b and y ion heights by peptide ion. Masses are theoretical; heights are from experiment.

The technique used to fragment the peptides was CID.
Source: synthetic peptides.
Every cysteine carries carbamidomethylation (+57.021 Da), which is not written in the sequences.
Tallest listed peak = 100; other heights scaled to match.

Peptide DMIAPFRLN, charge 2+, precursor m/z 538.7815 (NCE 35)
246.145	2	y2
247.075	26	b2
323.687	9	y5^2+
359.206	2	y6^2+
360.159	43	b3
402.246	2	y3
415.748	13	y7^2+
431.196	53	b4
472.755	1	b8^2+
549.314	2	y4
646.367	100	y5
675.317	1	b6
717.404	67	y6
830.488	13	y7
831.418	9	b7
944.502	3	b8

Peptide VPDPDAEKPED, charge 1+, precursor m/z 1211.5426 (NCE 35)
488.235	3	y4
524.235	3	b5
595.272	7	b6
617.278	1	y5
688.315	13	y6
724.315	26	b7
803.342	2	y7
852.410	71	b8
900.395	100	y8
949.463	1	b9
1015.421	18	y9
1078.505	12	b10
1112.474	3	y10

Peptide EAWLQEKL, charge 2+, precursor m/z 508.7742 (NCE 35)
201.087	9	b2
260.197	39	y2
315.695	9	y5^2+
387.166	30	b3
389.239	87	y3
408.734	74	y6^2+
443.227	61	b7^2+
444.253	9	y7^2+
500.250	96	b4
517.298	100	y4
628.309	17	b5
630.382	57	y5
757.352	17	b6
816.461	35	y6
885.446	22	b7

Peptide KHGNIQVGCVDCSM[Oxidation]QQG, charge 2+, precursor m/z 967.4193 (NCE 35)
332.156	2	y3
479.192	5	y4
550.310	17	b5
566.224	5	y5
678.368	21	b6
684.811	2	b12^2+
726.255	18	y6
728.327	3	b13^2+
777.437	68	b7
801.845	8	b14^2+
834.458	21	b8
841.281	12	y7
865.874	42	b15^2+
903.372	26	y16^2+
929.903	100	b16^2+
940.350	9	y8
994.489	12	b9
1093.557	45	b10
1100.380	5	y9
1157.402	42	y10
1208.584	52	b11
1256.470	23	y11
1368.615	12	b12
1384.529	12	y12
1455.647	6	b13
1497.613	5	y13
1602.682	11	b14
1668.677	14	y15

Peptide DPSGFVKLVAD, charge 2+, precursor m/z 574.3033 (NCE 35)
205.082	29	y2
213.087	6	b2
300.119	11	b3
304.150	5	y3
357.140	6	b4
396.237	3	y7^2+
417.234	6	y4
422.732	5	b8^2+
424.747	3	y8^2+
468.263	9	y9^2+
472.266	42	b9^2+
504.209	38	b5
507.785	62	b10^2+
516.790	24	y10^2+
545.329	38	y5
603.277	30	b6
644.398	41	y6
731.372	17	b7
791.466	20	y7
844.456	24	b8
848.488	26	y8
935.520	12	y9
943.525	100	b9
1014.562	14	b10